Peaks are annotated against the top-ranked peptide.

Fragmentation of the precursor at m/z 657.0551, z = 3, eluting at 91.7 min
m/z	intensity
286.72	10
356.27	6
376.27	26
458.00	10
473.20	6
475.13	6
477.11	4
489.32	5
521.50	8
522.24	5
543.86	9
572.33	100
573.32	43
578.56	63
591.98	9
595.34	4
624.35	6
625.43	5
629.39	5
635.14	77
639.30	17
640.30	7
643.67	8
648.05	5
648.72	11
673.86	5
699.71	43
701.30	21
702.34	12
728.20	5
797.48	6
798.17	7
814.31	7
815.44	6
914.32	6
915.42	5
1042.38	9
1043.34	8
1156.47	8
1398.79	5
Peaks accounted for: y1 (376.27), y2 (475.13), y3 (572.33), y3^2 (286.72), y4 (701.30), y5 (814.31), b5 (728.20), b6 (914.32), b6^2 (458.00), b7 (1042.38), b7^2 (521.50), b8^2 (578.56), b9^2 (635.14), b10^2 (699.71), y3 iso1 (573.32), y4 iso1 (702.34)
Ranking:
- [TMT6plex]-GVNDLWQILEPVK[TMT6plex] 99%
Calculated mass: 1968.1450 Da
Error: -0.8 ppm
Backbone bonds with an ion: 8 of 12
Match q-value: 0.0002

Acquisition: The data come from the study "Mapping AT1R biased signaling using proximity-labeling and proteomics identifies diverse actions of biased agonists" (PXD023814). The sample was prepared from Homo sapiens. Sample conditions: material: cells (streptavidin-enriched proximity-labeled proteins); genotype: doxycycline-inducible AT1R-APEX overexpression; extract: biotin-streptavidin enrichment; method: TMT multiplexed labeling, Orbitrap. Proteins were proteolysed with trypsin. Fragmentation used: CID. Fragment masses are of low resolution, good to about 0.5 m/z.